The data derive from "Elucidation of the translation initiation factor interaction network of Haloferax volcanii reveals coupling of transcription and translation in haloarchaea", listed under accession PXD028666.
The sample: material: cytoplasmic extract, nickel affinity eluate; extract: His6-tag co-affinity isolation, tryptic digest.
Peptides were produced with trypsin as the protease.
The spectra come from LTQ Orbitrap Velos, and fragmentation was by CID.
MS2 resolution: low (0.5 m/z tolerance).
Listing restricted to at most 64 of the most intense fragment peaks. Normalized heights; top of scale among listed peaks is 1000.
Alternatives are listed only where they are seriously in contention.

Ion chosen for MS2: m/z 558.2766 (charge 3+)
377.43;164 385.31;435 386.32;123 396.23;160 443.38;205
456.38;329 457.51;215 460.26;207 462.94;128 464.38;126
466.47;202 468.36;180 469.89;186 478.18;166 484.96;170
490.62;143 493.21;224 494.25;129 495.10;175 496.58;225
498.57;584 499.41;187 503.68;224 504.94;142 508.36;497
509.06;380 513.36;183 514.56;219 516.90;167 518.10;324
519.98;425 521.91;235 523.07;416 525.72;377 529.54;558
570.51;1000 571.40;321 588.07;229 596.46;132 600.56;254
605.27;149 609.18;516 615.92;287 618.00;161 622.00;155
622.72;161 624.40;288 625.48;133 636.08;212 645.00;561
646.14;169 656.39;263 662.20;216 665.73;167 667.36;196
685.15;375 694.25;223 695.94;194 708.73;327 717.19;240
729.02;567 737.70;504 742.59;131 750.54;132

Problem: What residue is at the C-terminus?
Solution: R = arginine.

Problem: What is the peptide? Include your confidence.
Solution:
1. AQDKTEEETANAPIR (high, 99%)

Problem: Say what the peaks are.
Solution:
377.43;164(unknown) 385.31;435(y3) 386.32;123(y3+i) 396.23;160(unknown) 443.38;205(b4)
456.38;329(y4) 457.51;215(unknown) 460.26;207(unknown) 462.94;128(unknown) 464.38;126(unknown)
466.47;202(b8²⁺) 468.36;180(unknown) 469.89;186(unknown) 478.18;166(unknown) 484.96;170(unknown)
490.62;143(unknown) 493.21;224(unknown) 494.25;129(unknown) 495.10;175(unknown) 496.58;225(unknown)
498.57;584(unknown) 499.41;187(unknown) 503.68;224(unknown) 504.94;142(unknown) 508.36;497(unknown)
509.06;380(unknown) 513.36;183(unknown) 514.56;219(unknown) 516.90;167(b9²⁺) 518.10;324(unknown)
519.98;425(unknown) 521.91;235(unknown) 523.07;416(unknown) 525.72;377(unknown) 529.54;558(unknown)
570.51;1000(y5) 571.40;321(y5+i) 588.07;229(unknown) 596.46;132(unknown) 600.56;254(unknown)
605.27;149(unknown) 609.18;516(b11²⁺) 615.92;287(y11²⁺) 618.00;161(unknown) 622.00;155(unknown)
622.72;161(unknown) 624.40;288(unknown) 625.48;133(unknown) 636.08;212(unknown) 645.00;561(b12²⁺)
646.14;169(unknown) 656.39;263(unknown) 662.20;216(unknown) 665.73;167(unknown) 667.36;196(unknown)
685.15;375(unknown) 694.25;223(unknown) 695.94;194(unknown) 708.73;327(unknown) 717.19;240(unknown)
729.02;567(unknown) 737.70;504(y13²⁺) 742.59;131(y7) 750.54;132(unknown)